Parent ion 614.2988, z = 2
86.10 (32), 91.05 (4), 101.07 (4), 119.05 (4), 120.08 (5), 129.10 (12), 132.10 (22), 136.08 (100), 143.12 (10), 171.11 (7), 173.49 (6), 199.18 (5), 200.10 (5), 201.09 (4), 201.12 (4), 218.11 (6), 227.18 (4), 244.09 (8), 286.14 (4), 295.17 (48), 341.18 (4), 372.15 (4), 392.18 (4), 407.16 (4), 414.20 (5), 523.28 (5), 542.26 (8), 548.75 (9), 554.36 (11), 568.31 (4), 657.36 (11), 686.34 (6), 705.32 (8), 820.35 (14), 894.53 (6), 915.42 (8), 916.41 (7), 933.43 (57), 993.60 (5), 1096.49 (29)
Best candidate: GLDQQYDIYL (0.99)
Theoretical neutral mass: 1226.5819 Da; Share of listed intensity explained: 78%; Backbone bonds with an ion: 8 of 9; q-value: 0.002; Measured neutral mass: 1226.583 Da; Residues the ladder does not order: G1-L2
Ions assigned: {"86.10": "imm(L/I)", "101.07": "imm(Q)", "132.10": "y1", "136.08": "imm(Y)", "143.12": "a2", "171.11": "b2", "244.09": "internal-DQ", "286.14": "b3", "295.17": "y2", "372.15": "internal-DQQ", "392.18": "internal-YDI", "407.16": "internal-QYD", "414.20": "b4", "523.28": "y4", "542.26": "b5", "686.34": "y5", "705.32": "b6", "820.35": "b7", "915.42": "b8-H2O", "916.41": "b8-NH3", "933.43": "b8", "1096.49": "b9"}

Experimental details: The sample analysed here came from Homo sapiens. Conditions of this sample: run type: fraction series; strain: SK-N-MC expressing HLA-A*02:01; material: cells; health: Ewing sarcoma; treatment: interferon gamma; dose: 100 IU/mL; time: 24 h; extract: HLA class I peptides (bb7.2 immunoprecipitation); fraction: 5. No protease digestion was performed before the peptides were measured. Acquisition: HCD on Orbitrap Fusion.